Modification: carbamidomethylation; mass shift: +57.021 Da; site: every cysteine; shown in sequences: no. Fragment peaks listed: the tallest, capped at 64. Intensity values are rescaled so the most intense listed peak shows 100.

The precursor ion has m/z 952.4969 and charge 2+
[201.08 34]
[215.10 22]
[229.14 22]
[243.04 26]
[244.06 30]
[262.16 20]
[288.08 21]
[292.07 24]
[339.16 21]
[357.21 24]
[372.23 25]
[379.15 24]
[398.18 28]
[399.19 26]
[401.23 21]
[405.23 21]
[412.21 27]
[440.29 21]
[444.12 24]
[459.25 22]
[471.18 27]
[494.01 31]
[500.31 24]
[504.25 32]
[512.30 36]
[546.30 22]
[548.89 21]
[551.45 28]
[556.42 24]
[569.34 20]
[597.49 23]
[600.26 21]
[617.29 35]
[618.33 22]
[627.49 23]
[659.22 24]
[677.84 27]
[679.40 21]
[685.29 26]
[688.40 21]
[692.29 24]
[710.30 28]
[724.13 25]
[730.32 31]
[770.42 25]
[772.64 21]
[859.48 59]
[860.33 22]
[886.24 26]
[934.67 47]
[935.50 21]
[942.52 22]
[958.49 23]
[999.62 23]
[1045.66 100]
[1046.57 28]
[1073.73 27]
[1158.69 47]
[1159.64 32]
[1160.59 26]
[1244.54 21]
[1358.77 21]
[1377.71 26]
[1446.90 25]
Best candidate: SLEESSLLSVEILNENK
Match confidence: 0.99
Competing matches: none
Explained intensity: 32%; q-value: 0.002; Measured neutral mass: 1902.979 Da; Order taken from the database: S1-L2, S6-L7, V10-E11, N14-K17
Assignments: 201.08 [b2]; 244.06 [y2-NH3]; 372.23 [y3-H2O]; 459.25 [b4]; 504.25 [y4]; 546.30 [b5]; 600.26 [y5-NH3]; 617.29 [y5]; 730.32 [y6]; 859.48 [y7 or b8]; 958.49 [y8]; 1045.66 [y9]; 1046.57 [y9 isotope]; 1158.69 [y10]; 1159.64 [y10 isotope]; 1358.77 [y12]

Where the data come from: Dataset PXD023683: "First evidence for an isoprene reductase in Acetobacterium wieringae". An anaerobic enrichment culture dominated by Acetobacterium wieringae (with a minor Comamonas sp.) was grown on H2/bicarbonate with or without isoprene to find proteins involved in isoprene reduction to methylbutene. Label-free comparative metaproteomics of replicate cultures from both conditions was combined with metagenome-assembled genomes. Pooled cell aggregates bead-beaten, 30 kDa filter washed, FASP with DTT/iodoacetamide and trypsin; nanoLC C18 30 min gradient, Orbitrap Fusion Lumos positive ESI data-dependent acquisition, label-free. The sample: organism: enrichment culture (Acetobacterium wieringae and Comamonas sp.); material: cells; medium: H2/bicarbonate minimal medium; treatment: isoprene; time: 10 days. Enzymatic digestion was performed using trypsin. Peptides were fragmented with HCD and the spectra were recorded on Orbitrap Fusion Lumos. Expect fragment mass errors of up to 0.5 m/z.